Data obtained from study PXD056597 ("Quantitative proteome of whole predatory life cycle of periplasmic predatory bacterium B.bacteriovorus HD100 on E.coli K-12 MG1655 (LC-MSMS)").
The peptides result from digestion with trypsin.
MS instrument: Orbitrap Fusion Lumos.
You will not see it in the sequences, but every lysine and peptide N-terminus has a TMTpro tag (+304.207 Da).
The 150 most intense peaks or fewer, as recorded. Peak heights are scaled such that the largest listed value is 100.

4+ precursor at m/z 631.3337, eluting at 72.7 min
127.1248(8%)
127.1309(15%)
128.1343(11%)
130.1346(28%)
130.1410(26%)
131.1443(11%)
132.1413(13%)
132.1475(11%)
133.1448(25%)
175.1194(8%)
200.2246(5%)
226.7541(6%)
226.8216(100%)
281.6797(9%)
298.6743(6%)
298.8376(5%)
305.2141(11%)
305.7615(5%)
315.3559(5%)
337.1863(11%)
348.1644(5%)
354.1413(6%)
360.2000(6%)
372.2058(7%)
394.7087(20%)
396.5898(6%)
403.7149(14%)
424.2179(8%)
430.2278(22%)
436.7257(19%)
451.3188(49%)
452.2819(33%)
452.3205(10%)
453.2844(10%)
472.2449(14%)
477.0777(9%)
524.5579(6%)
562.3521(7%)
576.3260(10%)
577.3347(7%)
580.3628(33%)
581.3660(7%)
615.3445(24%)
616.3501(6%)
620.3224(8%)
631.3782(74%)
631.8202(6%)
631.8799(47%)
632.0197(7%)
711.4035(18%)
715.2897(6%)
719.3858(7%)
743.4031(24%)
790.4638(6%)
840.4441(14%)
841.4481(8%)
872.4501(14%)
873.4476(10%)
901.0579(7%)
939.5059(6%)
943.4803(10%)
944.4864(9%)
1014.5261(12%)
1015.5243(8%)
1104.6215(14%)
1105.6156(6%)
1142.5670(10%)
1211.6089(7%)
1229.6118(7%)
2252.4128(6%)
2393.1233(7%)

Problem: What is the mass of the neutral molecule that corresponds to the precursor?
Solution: In daltons, 2521.306, from (m/z − 1.00728) × 4.

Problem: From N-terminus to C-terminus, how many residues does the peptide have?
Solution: 17 residues.

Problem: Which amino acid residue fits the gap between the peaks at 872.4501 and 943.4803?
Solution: gap=71.0302; residue=alanine (A); residue mass=71.0371

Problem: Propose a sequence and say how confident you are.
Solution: FYQEAAQSPVGTVEMEK
Match confidence: very high, 99%

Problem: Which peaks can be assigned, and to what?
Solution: tag reporter (127.1248); tag reporter (127.1309); tag reporter (128.1343); tag reporter (130.1346); tag reporter (130.1410); tag reporter (131.1443); tag reporter (132.1413); tag reporter (132.1475); tag reporter (133.1448); y2-H2O++ (281.6797); intact tag (305.2141); y1 (451.3188); b1 (452.2819); y1 M+1 (452.3205); b1 M+1 (453.2844); y2-H2O (562.3521); y2 (580.3628); y2 M+1 (581.3660); b2 (615.3445); b2 M+1 (616.3501); y3 (711.4035); b3 (743.4031); y4 (840.4441); y4 M+1 (841.4481); b4 (872.4501); b4 M+1 (873.4476); y5 (939.5059); b5 (943.4803); b5 M+1 (944.4864); b6 (1014.5261); b6 M+1 (1015.5243); b7 (1142.5670); b8-H2O (1211.6089); b8 (1229.6118)

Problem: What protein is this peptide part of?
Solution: Uncharacterized protein (Bd3740, Q6MH23), residues 125 to 141.

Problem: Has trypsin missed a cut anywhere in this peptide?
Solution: No missed cleavages.

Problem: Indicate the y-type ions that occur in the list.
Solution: y1, y2, y3, y4 and y5.

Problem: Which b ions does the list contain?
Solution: b1, b2, b3, b4, b5, b6, b7 and b8.